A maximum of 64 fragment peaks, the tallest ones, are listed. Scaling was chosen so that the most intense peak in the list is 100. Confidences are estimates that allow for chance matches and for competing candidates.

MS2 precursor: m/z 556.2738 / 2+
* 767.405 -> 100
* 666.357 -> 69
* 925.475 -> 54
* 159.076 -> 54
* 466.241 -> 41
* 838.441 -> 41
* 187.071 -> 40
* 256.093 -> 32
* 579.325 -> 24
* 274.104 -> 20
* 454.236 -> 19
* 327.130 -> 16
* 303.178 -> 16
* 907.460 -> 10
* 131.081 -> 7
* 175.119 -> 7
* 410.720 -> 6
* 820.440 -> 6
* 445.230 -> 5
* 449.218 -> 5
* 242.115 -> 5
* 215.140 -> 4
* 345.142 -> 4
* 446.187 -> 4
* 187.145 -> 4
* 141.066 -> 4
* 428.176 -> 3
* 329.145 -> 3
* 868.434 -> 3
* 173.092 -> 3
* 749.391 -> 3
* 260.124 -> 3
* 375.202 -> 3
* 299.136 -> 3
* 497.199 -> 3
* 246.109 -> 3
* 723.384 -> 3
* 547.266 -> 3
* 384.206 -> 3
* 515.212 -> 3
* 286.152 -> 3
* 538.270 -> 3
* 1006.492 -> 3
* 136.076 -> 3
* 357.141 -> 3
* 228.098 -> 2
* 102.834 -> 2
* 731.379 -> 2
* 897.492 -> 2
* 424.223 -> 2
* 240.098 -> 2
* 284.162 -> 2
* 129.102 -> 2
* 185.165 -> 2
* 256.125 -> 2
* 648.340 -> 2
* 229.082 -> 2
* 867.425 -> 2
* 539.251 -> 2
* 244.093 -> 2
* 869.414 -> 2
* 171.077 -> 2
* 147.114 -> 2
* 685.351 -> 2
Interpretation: DASATSLYGAR (0.99)
Calculated mass: 1110.5306 Da; Precursor mass error: +2.2 ppm; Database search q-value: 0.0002; Source protein: TonB-dependent receptor plug (Celly_0667, F0RBA0); Residues: 207-217; Taxon: Cellulophaga lytica; Stretches of unproven order: D1-A2, G9-A10
Marked peaks:
y(1) 175.119
y(3) 303.178
y(4) 466.241
y(5) 579.325
y(6) 666.357
y(7) 767.405
y(7)++ 384.206
y(8) 838.441
y(9) 925.475
b(2) 187.071
b(3) 274.104
b(4) 345.142
b(5) 446.187
y(3)-NH3 286.152
y(4)-NH3 449.218
y(6)-H2O 648.340
y(7)-H2O 749.391
y(7)-H2O++ 375.202
y(8)-H2O++ 410.720
y(9)-H2O 907.460
y(9)-H2O++ 454.236
b(3)-H2O 256.093
b(4)-H2O 327.130
b(5)-H2O 428.176
b(6)-H2O 515.212
a(2) 159.076
a(3) 246.109
precursor-H2O++ 547.266
AT internal 173.092
SAT-H2O internal 242.115
SAT internal 260.124
imm(Y) 136.076

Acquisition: The study's record names Cellulophaga lytica and Pseudosulfitobacter pseudonitzschiae. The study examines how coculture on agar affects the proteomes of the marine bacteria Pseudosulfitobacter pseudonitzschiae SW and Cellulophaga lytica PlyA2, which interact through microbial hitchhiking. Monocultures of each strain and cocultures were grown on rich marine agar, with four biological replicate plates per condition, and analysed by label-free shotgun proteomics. Sample conditions: material: cells from agar colonies; medium: RMAR agar (1.2% agar). Digestion was done with trypsin. MS instrument: Orbitrap Exploris 480 | fragmentation: HCD.